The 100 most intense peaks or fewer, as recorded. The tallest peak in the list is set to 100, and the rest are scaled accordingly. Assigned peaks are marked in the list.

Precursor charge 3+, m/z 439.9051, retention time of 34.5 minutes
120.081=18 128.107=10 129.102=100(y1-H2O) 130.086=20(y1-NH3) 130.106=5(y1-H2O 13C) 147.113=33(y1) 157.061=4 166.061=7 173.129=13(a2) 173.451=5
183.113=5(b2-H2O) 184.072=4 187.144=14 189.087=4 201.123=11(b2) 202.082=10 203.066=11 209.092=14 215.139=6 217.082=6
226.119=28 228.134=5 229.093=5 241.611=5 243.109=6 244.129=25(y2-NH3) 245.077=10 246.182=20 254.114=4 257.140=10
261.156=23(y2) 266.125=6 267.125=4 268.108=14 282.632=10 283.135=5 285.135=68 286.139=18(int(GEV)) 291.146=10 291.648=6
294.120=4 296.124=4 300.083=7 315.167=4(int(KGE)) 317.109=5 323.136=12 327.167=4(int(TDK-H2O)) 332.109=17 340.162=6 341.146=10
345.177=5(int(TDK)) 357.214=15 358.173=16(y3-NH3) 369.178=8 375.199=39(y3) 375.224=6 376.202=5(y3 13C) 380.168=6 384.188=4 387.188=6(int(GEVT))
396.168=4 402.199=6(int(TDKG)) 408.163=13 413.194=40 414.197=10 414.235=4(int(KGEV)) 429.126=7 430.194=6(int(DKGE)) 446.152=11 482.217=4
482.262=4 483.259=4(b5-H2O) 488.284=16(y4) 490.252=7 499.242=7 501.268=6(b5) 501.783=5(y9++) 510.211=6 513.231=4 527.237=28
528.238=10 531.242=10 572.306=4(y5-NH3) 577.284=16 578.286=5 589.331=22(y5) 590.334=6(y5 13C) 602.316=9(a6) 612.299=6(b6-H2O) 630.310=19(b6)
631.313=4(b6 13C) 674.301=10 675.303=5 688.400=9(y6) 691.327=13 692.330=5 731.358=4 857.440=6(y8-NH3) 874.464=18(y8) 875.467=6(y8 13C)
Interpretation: VTDKGEVTINNK - 99%
Modified residues: none; Intensity explained: 43%; Bonds covered: 10 of 11; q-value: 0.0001; Measured neutral mass: 1316.693 Da
Further peaks fit a co-eluting peptide: FHQNVNSDEVK/3 at m/z 439.55, with 246.182 y2 | 285.135 b2 | 375.224 y3 | 413.194 b3 | 490.252 y4 | 527.237 b4 | 577.284 y5 | 691.327 y6

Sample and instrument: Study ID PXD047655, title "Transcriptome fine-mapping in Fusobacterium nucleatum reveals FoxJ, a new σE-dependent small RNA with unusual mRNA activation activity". The sample is from Fusobacterium nucleatum subsp. nucleatum ATCC 23726. Experimental condition: strain: ATCC 23726; material: cells; genome: NZ_CP028109.1. The digest was prepared with trypsin. Spectra were acquired by HCD fragmentation; the instrument was Orbitrap Fusion.